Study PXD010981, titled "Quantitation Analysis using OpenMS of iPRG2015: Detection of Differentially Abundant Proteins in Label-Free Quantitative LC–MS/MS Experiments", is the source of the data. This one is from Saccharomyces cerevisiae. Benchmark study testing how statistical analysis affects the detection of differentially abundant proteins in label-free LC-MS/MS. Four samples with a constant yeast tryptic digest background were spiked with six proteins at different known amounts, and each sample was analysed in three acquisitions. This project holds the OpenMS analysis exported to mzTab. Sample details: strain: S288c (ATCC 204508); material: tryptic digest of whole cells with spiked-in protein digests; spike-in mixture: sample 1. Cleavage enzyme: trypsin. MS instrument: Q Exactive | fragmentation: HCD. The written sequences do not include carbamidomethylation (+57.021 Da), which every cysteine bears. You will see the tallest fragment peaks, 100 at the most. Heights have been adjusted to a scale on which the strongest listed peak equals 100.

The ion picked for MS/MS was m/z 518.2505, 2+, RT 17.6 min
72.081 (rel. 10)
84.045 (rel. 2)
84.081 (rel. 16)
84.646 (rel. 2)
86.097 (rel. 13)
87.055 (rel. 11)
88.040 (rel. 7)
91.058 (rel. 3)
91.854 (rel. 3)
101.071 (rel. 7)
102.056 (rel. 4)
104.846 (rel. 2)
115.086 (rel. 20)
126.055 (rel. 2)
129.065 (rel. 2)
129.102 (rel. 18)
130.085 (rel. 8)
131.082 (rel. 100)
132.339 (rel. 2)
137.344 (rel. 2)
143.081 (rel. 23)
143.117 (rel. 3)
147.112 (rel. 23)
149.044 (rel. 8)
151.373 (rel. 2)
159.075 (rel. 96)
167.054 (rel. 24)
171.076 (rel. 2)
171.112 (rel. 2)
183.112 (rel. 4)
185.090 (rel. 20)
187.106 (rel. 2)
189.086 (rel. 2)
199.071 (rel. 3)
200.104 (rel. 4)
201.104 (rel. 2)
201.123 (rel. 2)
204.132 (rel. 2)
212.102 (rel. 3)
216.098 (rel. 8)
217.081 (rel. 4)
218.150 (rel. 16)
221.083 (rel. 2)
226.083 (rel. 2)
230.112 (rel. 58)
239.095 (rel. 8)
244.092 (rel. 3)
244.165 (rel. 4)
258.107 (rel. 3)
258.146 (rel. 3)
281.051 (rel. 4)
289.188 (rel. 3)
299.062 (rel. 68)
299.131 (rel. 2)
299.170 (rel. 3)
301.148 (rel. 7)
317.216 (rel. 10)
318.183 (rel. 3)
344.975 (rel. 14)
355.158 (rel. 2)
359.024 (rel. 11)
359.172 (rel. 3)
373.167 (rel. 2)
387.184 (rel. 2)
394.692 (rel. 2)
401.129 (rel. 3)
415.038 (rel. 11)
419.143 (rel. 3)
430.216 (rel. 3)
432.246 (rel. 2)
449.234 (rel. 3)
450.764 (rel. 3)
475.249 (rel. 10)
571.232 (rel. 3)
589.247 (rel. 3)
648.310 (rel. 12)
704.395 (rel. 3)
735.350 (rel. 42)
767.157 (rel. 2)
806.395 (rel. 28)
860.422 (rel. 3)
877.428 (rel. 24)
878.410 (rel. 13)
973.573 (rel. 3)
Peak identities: immonium V 72.081; immonium E-18 84.045; immonium K-17 84.081; immonium D 88.040; immonium E 102.056; int AA-28 115.086; y1-18 129.102; y1-17 130.085; a2 131.082; int AA 143.081; int VA-28 143.117; y1 147.112; b2 159.075; int VA 171.112; int SE-28 189.086; int SE-18 199.071; y2-17 201.123; b3-18 212.102; int SE 217.081; y2 218.150; b3 230.112; b4 301.148; y3 317.216; y7-18^2 359.172; y8-18^2 394.692; int SESD 419.143; y9-18^2 430.216; y4 432.246; y6 648.310; y7 735.350; y8 806.395; y9 877.428
Best match: SAAASESDVAK
Estimated confidence: 0.99
Alternative assignments: none in contention
Mods: none | Mass error: -1.5 ppm | Share of listed intensity explained: 63% | Bond coverage: 8 of 10 | Protein: Large ribosomal subunit protein uL13B (RPL16B, P26785) | Protein positions: 181-191 | Protein's organism: Saccharomyces cerevisiae | Observed mass: 1034.486 Da | Cleavage: one end was not made by the enzyme | Stretches of unproven order: S1-A2, E6-S7